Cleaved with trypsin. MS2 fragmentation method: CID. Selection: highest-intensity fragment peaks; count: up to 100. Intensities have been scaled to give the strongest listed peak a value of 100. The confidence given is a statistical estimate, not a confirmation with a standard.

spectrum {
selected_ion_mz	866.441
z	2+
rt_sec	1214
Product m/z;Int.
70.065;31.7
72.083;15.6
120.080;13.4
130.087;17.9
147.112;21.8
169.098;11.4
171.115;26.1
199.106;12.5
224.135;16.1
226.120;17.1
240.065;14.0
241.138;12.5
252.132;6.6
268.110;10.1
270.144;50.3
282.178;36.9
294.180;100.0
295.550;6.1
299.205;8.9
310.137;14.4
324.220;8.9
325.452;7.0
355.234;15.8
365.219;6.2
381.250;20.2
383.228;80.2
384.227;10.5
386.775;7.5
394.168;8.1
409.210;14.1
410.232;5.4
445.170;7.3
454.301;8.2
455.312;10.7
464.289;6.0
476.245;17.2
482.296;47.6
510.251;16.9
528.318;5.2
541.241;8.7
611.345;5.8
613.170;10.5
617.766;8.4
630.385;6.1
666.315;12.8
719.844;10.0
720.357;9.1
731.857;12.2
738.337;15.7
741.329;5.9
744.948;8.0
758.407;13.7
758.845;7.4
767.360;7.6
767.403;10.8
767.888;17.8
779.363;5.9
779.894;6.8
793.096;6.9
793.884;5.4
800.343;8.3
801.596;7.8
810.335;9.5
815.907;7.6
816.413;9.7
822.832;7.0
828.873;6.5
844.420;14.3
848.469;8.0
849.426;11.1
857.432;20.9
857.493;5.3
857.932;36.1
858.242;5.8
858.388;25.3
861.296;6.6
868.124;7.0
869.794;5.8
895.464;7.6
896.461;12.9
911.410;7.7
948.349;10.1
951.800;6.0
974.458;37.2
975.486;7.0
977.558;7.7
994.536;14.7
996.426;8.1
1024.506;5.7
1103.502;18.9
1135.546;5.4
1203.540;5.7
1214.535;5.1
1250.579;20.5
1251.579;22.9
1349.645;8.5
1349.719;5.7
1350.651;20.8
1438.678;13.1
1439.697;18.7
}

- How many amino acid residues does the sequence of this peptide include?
  It contains 15 residues.

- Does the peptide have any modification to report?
  No, none to report.

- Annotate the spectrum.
  y1 +K 147.112; y2 +F 294.180; y3 +D 409.210; y4 +T 510.251; y6 +NN 738.337; y8 +HV 974.458; y9 +E 1103.502; y10 +F 1250.579; y11 +V 1349.645; y12++ +L 731.857; y13++ +A 767.403; y14++ +P 815.907; b2 +TP 199.106; b3 +A 270.144; b4 +L 383.228; b5 +V 482.296; b7 +FE 758.407; b8 +H 895.464; b9 +V 994.536; b13 1438.678; b13++ 719.844; y1-NH3 130.087; y11-H2O++ 666.315; b3-H2O 252.132; b4-H2O 365.219; b5-H2O 464.289; b6-H2O 611.345; a2 171.115; a4 355.234; a5 454.301; precursor-H2O++ 857.432; precursor-NH3++ 857.932; int. PA 169.098; int. PAL 282.178; int. PALV 381.250; int. PALVF 528.318; imm. P 70.065; imm. V 72.083; imm. F 120.080; y14++ isotope 816.413; y10 isotope 1251.579

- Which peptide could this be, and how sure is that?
  TPALVFEHVNNTDFK
Confidence: 0.99
Lower-ranked matches: -

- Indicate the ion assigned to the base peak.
  The peak at m/z 294.180 comes from y2, that is, the last 2 residues (FK), charge 1+.

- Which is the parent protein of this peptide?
  Casein kinase II subunit alpha (A0A3Q2I8V6), residues 108 to 122; the same sequence is also encoded elsewhere (other genes: 4).

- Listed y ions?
  y1, y2, y3, y4, y6, y8, y9, y10, y11, y12, y13 and y14.

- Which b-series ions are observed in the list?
  b2, b3, b4, b5, b7, b8, b9 and b13.